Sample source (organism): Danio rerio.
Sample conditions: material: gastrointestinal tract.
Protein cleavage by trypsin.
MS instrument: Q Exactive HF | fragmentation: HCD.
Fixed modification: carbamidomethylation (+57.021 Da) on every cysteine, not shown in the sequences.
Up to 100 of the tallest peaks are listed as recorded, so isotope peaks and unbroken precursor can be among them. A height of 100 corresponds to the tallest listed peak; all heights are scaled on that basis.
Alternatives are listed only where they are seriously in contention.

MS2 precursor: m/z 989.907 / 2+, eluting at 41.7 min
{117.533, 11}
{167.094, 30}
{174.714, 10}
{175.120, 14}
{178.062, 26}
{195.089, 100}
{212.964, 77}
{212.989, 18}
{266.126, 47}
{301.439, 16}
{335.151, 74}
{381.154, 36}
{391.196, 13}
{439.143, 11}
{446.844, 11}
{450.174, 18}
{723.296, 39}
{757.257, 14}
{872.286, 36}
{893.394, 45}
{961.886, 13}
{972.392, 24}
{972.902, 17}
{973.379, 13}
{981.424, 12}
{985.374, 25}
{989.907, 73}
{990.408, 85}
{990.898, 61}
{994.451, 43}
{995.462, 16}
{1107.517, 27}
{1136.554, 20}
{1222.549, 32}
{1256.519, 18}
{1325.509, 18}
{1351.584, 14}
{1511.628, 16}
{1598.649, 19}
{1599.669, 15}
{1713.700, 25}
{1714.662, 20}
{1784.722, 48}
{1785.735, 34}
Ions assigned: 175.120 y(1)+, 335.151 y(2)+, 450.174 y(3)+, 723.296 y(5)+, 893.394 y(7)+, 994.451 y(8)+, 1107.517 y(9)+, 1222.549 y(10)+, 1351.584 y(11)+, 1511.628 y(12)+, 1598.649 y(13)+, 1713.700 y(14)+, 1784.722 y(15)+, 195.089 b(2)+, 266.126 b(3)+, 381.154 b(4)+, 757.257 b(7)+, 872.286 b(8)+, 985.374 b(9)+, 1256.519 b(12)+, 167.094 a(2)+, 989.907 p++, 990.408 p++ isotope, 995.462 y(8)+ isotope, 1785.735 y(15)+ isotope
Peptide candidates: {"GHADSCEDITGICIDCR": "99%"}
Modified residues: only the fixed ones; Backbone bonds with an ion: 13 of 16; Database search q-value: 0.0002; Source protein: Laminin alpha 4 (lama4, Q2TJF5); Location: 53-69